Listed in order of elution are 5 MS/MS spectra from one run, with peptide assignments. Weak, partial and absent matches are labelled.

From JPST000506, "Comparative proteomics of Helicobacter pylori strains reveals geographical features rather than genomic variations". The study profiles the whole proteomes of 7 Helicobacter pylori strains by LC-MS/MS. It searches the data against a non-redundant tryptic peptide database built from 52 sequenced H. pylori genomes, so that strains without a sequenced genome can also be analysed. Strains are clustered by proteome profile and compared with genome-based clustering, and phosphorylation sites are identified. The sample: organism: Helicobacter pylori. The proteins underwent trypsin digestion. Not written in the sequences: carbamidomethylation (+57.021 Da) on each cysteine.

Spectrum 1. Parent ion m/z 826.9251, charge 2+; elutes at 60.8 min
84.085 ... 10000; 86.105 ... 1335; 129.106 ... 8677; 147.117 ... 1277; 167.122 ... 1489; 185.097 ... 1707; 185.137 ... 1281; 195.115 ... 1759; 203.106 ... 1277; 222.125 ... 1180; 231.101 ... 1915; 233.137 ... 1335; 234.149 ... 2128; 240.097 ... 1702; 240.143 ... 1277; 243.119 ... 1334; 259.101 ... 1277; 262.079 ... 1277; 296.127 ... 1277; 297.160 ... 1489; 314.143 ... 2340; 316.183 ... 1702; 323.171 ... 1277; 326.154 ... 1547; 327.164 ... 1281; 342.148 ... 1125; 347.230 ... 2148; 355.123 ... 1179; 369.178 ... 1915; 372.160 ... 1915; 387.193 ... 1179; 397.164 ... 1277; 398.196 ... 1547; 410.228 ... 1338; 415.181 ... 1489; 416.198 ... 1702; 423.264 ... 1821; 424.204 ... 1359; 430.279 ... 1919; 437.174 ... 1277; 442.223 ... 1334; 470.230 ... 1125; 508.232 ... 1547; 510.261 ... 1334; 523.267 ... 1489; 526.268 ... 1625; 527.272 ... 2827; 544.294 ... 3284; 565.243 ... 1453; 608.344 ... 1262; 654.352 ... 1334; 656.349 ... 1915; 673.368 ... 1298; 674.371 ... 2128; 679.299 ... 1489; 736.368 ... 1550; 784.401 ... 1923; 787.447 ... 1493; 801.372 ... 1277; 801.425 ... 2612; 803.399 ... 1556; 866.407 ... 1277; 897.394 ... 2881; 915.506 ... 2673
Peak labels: 147.117: y1 +K, 234.149: y2 +S, 347.230: y3 +L, 736.368: y6 +QNM[+15.9949], 674.371: b6, 787.447: b7 +I, 424.204: y7-H2O^2, 442.223: b4-H2O, 656.349: b6-H2O
ID: KTETTLIEQNM[+15.9949]LSK with an M+1 precursor - 70%; else KTETTLIEQ[+0.9840]NM[+15.9949]LSK - 5%; else KTETTLIEQN[+0.9840]M[+15.9949]LSK - 5%

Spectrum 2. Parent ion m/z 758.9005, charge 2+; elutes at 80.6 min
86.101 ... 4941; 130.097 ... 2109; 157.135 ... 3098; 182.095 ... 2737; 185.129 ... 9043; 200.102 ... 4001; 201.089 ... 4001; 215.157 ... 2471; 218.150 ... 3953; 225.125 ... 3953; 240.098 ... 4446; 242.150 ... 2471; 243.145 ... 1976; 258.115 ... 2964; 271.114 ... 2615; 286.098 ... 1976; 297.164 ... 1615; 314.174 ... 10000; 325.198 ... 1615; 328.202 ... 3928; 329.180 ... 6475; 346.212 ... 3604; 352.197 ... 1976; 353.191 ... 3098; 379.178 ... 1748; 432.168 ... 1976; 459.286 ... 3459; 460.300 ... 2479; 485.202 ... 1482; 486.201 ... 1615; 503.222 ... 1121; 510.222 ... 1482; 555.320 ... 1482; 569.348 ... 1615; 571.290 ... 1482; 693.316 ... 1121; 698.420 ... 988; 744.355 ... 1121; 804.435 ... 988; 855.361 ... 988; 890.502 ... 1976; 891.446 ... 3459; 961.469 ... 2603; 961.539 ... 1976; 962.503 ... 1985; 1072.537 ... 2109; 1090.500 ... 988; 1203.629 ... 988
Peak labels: 218.150: y2 +AK, 346.212: y3 +Q, 459.286: y4 +I, 804.435: y7 +SEQ[+0.9840], 891.446: y8 +S, 962.503: y9 +A, 1203.629: y11 +LQ, 185.129: b2 +LA, 314.174: b3 +E, 555.320: b5 +LQ, 328.202: y3-H2O, 329.180: y3-NH3, 1072.537: y10-H2O, 157.135: a2, 200.102: QA internal, 201.089: AE internal, 242.150: LQ internal
ID: LAELQASSEQ[+0.9840]IQAK - 80%

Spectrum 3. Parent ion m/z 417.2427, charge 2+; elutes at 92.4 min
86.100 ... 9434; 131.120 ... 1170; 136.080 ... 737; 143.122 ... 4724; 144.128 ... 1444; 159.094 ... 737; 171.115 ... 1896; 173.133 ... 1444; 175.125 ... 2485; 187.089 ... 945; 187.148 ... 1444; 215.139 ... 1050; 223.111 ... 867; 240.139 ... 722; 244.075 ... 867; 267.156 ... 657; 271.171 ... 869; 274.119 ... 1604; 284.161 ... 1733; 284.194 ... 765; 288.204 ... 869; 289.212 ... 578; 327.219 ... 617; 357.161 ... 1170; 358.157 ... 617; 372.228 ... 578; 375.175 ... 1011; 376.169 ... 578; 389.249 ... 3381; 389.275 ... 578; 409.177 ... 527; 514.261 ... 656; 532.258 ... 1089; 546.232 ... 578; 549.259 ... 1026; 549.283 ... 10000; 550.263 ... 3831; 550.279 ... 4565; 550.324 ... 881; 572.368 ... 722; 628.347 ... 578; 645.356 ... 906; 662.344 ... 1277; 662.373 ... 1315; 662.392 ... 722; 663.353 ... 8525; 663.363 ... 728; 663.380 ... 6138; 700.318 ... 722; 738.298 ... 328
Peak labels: 175.125: y1 +R, 288.204: y2 +I, 389.249: y3 +T, 549.283: y4 +C, 662.373: y5 +L, 171.115: b2 +GL, 284.194: b3 +L, 271.171: y2-NH3, 372.228: y3-NH3, 532.258: y4-NH3, 645.356: y5-NH3, 143.122: a2, 357.161: LCT-H2O internal, 375.175: LCT internal, 144.128: a2 13C, 550.279: y4 13C
ID: GLLCTIR with an M+1 precursor - 75%; else IGLCTIR with an M+1 precursor - 25%
More than one peptide fits the precursor and some of the fragments.

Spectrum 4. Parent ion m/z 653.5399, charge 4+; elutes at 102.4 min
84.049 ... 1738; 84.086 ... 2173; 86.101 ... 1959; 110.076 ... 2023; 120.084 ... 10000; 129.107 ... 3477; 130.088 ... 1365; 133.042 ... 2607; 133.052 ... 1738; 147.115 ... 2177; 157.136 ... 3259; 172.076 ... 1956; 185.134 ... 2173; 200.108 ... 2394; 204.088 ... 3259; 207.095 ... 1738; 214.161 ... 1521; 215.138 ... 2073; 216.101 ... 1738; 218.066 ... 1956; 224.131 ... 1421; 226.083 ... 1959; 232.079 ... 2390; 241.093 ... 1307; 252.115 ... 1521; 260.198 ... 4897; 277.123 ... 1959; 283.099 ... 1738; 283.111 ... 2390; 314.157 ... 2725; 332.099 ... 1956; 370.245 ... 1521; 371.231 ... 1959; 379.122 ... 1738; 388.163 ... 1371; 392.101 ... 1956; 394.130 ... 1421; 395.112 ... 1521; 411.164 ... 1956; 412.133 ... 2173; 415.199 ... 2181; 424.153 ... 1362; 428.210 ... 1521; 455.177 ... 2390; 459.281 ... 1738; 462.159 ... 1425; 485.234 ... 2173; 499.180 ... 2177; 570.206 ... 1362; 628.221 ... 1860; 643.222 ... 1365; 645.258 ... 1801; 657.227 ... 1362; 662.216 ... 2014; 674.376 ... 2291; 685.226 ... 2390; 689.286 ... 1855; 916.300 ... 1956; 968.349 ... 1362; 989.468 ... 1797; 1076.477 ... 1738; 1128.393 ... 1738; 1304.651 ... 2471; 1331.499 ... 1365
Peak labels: 147.115: y1 +K, 260.198: y2 +L, 459.281: y4 +AQ, 674.376: y6 +TN, 989.468: y9 +GEE, 1076.477: y10 +S, 185.134: b2 +AL, 314.157: b3 +E, 428.210: b4 +N, 485.234: b5 +G, 645.258: b6 +C, 968.349: b17^2, 130.088: y1-NH3, 370.245: y3-H2O, 371.231: y3-NH3, 628.221: b6-NH3, 157.136: a2, 332.099: NGC internal, 392.101: CAC internal, 411.164: HSGE internal, 412.133: CNH internal, 133.042: imm C(cam)
ID: ALENGCFVCACNHSGEETNAQLK with an M+2 precursor - 85%
Mods: only the fixed ones | Chemical formula: C105H165N33O39S3 | Intensity explained: 35% | Bond coverage: 11 of 22 | Order not shown by the fragments: A1-L2, F7-H13, G15-E17, T18-N19, A20-Q21

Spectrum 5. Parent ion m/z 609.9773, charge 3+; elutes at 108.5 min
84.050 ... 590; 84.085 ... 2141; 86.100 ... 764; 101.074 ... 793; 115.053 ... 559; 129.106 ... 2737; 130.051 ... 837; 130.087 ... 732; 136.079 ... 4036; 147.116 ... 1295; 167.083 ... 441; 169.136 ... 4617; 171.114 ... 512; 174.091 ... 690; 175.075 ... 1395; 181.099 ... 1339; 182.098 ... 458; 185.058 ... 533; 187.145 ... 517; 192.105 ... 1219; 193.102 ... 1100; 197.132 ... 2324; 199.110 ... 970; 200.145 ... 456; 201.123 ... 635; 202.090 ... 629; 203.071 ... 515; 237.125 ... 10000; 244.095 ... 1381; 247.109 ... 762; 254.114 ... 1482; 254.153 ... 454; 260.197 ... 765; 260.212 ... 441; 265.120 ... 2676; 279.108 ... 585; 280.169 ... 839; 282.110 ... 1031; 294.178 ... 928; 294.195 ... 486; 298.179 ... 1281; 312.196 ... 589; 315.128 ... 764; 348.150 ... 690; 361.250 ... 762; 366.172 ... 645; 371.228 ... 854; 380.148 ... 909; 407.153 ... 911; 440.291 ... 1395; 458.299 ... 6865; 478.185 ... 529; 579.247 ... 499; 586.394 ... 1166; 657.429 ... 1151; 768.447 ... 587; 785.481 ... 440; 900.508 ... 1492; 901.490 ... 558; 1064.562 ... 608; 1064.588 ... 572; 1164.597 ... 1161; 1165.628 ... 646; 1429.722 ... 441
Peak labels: 147.116: y1 +K, 260.197: y2 +I, 361.250: y3 +T, 458.299: y4 +P, 586.394: y5 +K, 657.429: y6 +A, 785.481: y7 +Q, 900.508: y8 +D, 1164.597: y10 +TY, 203.071: b2 +DS, 129.106: y1-H2O, 130.087: y1-NH3, 440.291: y4-H2O, 768.447: y7-NH3, 185.058: b2-H2O, 282.110: b3-H2O, 175.075: a2, 280.169: PVT-H2O internal, 294.178: PTI-H2O internal, 298.179: PVT internal, 312.196: PTI internal, 315.128: DQA internal, 348.150: TYT-H2O internal, 366.172: TYT internal, 380.148: TYD internal, 407.153: YDQ internal, 101.074: imm Q
ID: DSPVTYTYDQAKPTIK with an M+1 precursor - 85%
Mods: none | Chemical formula: C82H127N19O28 | Intensity explained: 40% | Bond coverage: 10 of 15 | Order not shown by the fragments: D1-S2, P3-Y6, T7-Y8